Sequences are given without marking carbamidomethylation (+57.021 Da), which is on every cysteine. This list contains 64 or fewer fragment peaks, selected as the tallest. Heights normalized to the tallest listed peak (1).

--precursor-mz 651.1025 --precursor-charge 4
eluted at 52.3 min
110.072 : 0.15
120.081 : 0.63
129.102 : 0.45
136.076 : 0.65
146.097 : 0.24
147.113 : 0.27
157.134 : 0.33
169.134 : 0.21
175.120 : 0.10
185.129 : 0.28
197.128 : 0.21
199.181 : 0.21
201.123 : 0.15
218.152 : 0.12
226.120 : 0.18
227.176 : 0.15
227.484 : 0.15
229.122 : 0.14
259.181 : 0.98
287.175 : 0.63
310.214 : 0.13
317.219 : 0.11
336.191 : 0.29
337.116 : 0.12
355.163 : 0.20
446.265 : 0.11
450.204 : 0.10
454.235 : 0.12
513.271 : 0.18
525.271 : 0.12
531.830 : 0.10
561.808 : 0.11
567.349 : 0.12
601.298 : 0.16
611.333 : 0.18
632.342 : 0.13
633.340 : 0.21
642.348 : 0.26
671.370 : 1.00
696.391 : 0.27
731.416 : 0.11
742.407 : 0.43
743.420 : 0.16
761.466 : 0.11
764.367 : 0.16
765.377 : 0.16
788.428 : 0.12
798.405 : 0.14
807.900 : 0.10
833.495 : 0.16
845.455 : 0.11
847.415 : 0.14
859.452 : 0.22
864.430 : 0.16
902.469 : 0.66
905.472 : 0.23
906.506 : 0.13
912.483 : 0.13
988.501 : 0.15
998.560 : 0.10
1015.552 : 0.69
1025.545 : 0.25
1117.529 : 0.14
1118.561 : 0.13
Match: VKLN(+0.98)DGHFIPVLGFGTYAPQEVAK
Chance of being right: 85%
Also possible: none close
Mass error: +6.5 ppm
Cleavages seen: 13 of 23
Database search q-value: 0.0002
Precursor neutral mass: 2600.381 Da
Peak labels: imm(H) at 110.072, imm(F) at 120.081, y1-18 at 129.102, imm(Y) at 136.076, y1 at 147.113, y2-17 at 201.123, y2 at 218.152, internal-IPV at 310.214, y3 at 317.219, y6(2+) at 336.191, internal-PQE at 355.163, y4 at 446.265, b9(2+) at 513.271, internal-PQEVA at 525.271, b10(2+) at 561.808, b11(2+) at 611.333, y6 at 671.370, b13(2+) at 696.391, y7 at 742.407, b7 at 765.377, y16(2+) at 845.455, y8 at 905.472, y9-18 at 988.501, b9 at 1025.545

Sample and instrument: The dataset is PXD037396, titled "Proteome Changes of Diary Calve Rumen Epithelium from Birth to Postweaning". Organism of origin: Bos taurus. Experimental condition: strain: Holstein; material: rumen epithelium. The digest was prepared with trypsin. Which instrument and fragmentation? Q Exactive HF and HCD.